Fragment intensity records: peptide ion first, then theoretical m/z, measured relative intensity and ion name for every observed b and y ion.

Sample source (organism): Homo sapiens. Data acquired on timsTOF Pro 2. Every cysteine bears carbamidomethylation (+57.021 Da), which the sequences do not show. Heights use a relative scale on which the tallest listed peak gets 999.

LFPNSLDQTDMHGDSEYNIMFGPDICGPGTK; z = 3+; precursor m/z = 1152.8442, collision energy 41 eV
402.235  891 "y4"
459.256  960 "y5"
619.287  170 "y6"
672.372  921 "b6"
944.451  364 "y9"
975.912  705 "b17++"
1001.472  426 "y10"
1032.934  837 "b18++"
1089.476  999 "b19++"
1148.541  403 "y11"
1154.996  503 "b20++"
1163.500  155 "y21++"
1279.581  418 "y12"
1571.679  565 "b14"
1598.686  813 "y29++"

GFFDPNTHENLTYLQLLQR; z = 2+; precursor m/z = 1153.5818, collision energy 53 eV
416.262  644 "y3"
467.193  686 "b4"
529.346  541 "y4"
564.245  536 "b5"
657.404  855 "y5"
678.288  439 "b6"
770.488  548 "y6"
779.336  963 "b7"
916.395  500 "b8"
933.552  999 "y7"
1034.599  975 "y8"
1045.437  313 "b9"
1147.683  421 "y9"
1159.480  175 "b10"
1261.726  409 "y10"
1272.564  349 "b11"
1373.612  415 "b12"
1390.769  463 "y11"

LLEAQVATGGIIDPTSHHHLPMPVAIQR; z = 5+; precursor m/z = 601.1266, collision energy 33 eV
227.175  822 "b2"
342.214  953 "y6++"
487.299  782 "y4"
555.314  297 "b5"
586.367  331 "y5"
649.861  457 "y11++"
654.382  394 "b6"
683.420  794 "y6"
718.391  354 "y12++"
725.419  571 "b7"
812.430  999 "y14++"
860.957  554 "y15++"
883.488  348 "b9"
911.513  263 "y8"
940.510  485 "b10"
975.012  702 "y17++"
989.511  257 "b19++"
1024.597  771 "y9"
1088.576  777 "y20++"
1161.656  377 "y10"